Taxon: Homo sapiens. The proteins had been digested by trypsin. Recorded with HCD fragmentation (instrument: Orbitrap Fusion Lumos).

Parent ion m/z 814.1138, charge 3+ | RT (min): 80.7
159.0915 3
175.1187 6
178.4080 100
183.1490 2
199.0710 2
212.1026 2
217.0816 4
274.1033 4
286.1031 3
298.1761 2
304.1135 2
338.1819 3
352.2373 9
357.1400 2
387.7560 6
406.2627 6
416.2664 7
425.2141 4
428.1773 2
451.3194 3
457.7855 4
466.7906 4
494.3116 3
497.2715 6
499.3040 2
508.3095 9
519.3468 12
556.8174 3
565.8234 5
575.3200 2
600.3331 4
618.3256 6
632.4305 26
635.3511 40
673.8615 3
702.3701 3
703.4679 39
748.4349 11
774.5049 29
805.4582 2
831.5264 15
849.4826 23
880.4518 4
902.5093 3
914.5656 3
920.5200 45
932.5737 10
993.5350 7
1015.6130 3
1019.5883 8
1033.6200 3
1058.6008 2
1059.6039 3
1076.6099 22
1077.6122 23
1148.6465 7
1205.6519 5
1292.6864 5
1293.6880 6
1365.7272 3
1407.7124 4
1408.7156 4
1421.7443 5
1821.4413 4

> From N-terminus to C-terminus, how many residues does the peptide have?
Peptide length = 21 residues.

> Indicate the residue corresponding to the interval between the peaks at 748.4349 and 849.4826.
The gap equals 101.0477 and corresponds to threonine (T), which has a residue mass of 101.0477.

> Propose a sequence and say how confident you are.
1) (tmtpro)-TLLAAGTTDSEGVATLPLSYR [almost certain, 99%]

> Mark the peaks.
920.5200 y(8), 635.3511 y(5), 703.4679 b(4), 774.5049 b(5), 632.4305 b(3), 1077.6122 y(10)+i, 849.4826 y(7), 1076.6099 y(10), 831.5264 b(6), 519.3468 b(2), 748.4349 y(6), 932.5737 b(7), 1019.5883 y(9), 1148.6465 b(9), 175.1187 y(1), 618.3256 y(5)-NH3, 406.2627 b(1), 1293.6880 y(12)+i, 1205.6519 y(11), 1421.7443 b(12), 1292.6864 y(12), 217.0816 TD internal, 1408.7156 y(13)+i, 425.2141 y(3), 274.1033 SEG internal, 1407.7124 y(13), 1015.6130 b(8)-H2O, 286.1031 TDS-H2O internal, 1033.6200 b(8), 914.5656 b(7)-H2O, 338.1819 y(2), 902.5093 y(8)-H2O, 1059.6039 y(10)-H2O+i, 304.1135 TDS internal, 298.1761 PLS internal, 199.0710 TD-H2O internal, 1058.6008 y(10)-H2O

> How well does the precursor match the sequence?
The computed m/z is 814.1133; the error is therefore +0.6 ppm.

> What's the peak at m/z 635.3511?
The identity of the m/z 635.3511 peak is y(5): the last 5 residues (PLSYR), charge 1+.

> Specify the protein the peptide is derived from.
Protein FAM171A2 (FAM171A2, A8MVW0), residues 68 to 88.